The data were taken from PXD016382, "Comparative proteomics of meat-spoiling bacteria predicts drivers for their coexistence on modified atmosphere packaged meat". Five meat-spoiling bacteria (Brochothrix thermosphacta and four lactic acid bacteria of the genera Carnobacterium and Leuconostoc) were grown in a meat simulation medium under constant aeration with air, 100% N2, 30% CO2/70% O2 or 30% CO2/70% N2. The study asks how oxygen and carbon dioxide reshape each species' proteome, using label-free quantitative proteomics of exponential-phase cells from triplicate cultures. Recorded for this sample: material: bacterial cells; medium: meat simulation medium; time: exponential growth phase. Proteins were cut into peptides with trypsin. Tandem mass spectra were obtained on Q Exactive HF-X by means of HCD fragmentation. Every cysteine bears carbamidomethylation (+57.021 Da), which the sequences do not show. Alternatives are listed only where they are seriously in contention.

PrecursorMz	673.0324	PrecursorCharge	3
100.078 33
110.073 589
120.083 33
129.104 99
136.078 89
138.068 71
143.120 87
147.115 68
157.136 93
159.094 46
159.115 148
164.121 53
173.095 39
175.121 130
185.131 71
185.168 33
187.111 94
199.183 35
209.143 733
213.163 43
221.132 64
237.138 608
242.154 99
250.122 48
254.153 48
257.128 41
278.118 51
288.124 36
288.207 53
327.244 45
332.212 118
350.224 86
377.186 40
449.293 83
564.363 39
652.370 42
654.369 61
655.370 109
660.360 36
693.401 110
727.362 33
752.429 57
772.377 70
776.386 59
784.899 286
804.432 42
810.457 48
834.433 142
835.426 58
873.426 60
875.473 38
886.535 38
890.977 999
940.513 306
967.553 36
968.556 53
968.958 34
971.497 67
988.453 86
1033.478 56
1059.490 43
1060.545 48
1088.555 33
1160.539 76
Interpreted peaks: {"imm. H": 110.073, "imm. Y": 136.078, "y1": 175.121, "internal VL-28": 185.168, "a2": 209.143, "internal VL": 213.163, "b2": 237.138, "y2": 288.207, "b3-18": 332.212, "b3": 350.224, "b4": 449.293, "y4": 564.363, "y5": 693.401, "b12^2+": 727.362, "y12-17^2+": 776.386, "y12^2+": 784.899, "y13^2+": 834.433, "y14^2+": 890.977, "y15^2+": 940.513, "y7": 971.497}
Peptide matches:
* HVLVPQRTDYDEYLIR	almost certain
Mods: none
Calculated monoisotopic mass: 2016.0429 Da
Mass error: +16.1 ppm
Intensity explained: 64%
Cleavages seen: 9 of 15
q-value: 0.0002
Order not fixed by the main ion series: P5-D9, Y10-D11, Y13-L14